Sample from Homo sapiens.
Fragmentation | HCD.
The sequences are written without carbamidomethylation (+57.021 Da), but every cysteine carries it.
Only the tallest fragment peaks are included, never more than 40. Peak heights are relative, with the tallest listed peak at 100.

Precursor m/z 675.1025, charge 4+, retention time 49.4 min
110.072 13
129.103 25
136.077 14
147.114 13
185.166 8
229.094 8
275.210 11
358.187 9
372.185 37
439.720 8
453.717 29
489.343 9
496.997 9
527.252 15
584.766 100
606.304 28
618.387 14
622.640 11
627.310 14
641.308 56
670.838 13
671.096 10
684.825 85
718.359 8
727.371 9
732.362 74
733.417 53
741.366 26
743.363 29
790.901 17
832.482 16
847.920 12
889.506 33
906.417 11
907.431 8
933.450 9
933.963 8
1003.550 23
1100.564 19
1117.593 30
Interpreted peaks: 110.072 is immonium H, 129.103 is y1-H2O, 136.077 is immonium Y, 147.114 is y1, 229.094 is int(NN), 275.210 is y2, 372.185 is b6²⁺, 453.717 is b7²⁺, 489.343 is y4, 527.252 is b8²⁺, 584.766 is b9²⁺, 606.304 is b5, 618.387 is y5, 622.640 is b16³⁺, 641.308 is b10²⁺, 670.838 is precursor-NH3⁴⁺, 684.825 is b11²⁺, 732.362 is b12-H2O²⁺, 733.417 is y6, 741.366 is b12²⁺, 743.363 is b6, 790.901 is b13²⁺, 832.482 is y7, 847.920 is b14²⁺, 889.506 is y8, 933.450 is b16²⁺, 1003.550 is y9, 1100.564 is y10-NH3, 1117.593 is y10
Candidates, best first:
#1 RSQYAHYFDLSLVNNGVDETLKK, high, 99%
Chemical formula: C120H185N33O38
Theoretical neutral mass: 2696.3558 Da
Matched intensity: 89%
Cleavages seen: 17 of 22
Protein: 55 kDa erythrocyte membrane protein (MPP1, Q00013)
Residues: 423-445
Species: Homo sapiens
Order taken from the database: R1-A5, T20-L21